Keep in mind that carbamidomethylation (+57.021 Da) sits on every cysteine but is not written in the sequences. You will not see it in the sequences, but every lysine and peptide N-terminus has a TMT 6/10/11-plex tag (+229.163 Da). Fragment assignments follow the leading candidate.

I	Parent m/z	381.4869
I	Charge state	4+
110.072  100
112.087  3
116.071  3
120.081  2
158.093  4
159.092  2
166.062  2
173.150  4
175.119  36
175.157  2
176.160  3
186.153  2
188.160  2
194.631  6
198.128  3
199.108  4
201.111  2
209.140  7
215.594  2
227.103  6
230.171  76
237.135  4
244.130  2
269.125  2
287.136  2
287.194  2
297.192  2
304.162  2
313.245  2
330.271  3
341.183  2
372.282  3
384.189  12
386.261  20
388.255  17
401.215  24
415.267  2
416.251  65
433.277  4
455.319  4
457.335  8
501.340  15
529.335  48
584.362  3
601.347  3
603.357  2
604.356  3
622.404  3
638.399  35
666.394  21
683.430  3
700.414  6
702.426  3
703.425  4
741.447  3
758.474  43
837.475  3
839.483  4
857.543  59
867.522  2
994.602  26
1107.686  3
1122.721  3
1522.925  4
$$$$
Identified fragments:
175.12	y1
304.16	y2
401.22	y3
201.11	y3^2
758.47	y4
857.54	y5
994.60	y6
1107.69	y7
416.25	b1
529.34	b2
666.39	b3
1122.72	b5
158.09	y1-17
287.14	y2-17
384.19	y3-17
741.45	y4-17
388.26	a1
501.34	a2
638.40	a3
1522.93	precursor
199.11	PE-28 internal
209.14	HV-28 internal
227.10	PE internal
237.14	HV internal
455.32	KP internal
457.34	VK internal
584.36	KPE internal
683.43	VKPE internal
110.07	imm(H)
112.09	imm(R-17)
159.09	imm(W)
230.17	tag ion
Best candidate: WIHVKPER - 99%
PTMs: only the fixed ones
Elemental formula: C66[13C]8H117N17[15N]2O15
Calculated monoisotopic mass: 1521.9186 Da
Explained intensity: 86%
Bond coverage: 7 of 7
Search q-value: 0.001
From protein: Zinc finger and BTB domain-containing protein 43 (ZBTB43, O43298)
Location: 243-250
Order taken from the database: none

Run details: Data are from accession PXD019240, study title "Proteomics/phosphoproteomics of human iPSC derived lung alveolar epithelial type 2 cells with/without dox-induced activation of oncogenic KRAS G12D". The specimen is from Homo sapiens. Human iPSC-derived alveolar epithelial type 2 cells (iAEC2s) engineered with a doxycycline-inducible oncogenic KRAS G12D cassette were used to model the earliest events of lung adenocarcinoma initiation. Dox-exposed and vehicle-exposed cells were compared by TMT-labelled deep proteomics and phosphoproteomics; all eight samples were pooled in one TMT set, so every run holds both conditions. Sample conditions: strain: iPSC line with NKX2-1 GFP and SFTPC tdTomato reporters; material: iPSC-derived alveolar epithelial type 2 cells; genotype: doxycycline-inducible KRAS G12D in AAVS1; extract: whole proteome; tmt mix: doxycycline vs vehicle. Enzyme used for proteolysis: trypsin. The mass spectrometer used for acquisition was Q Exactive HF-X. Peaks come from MaxQuant's processed lists, in which most multiply charged fragments are given as 1+.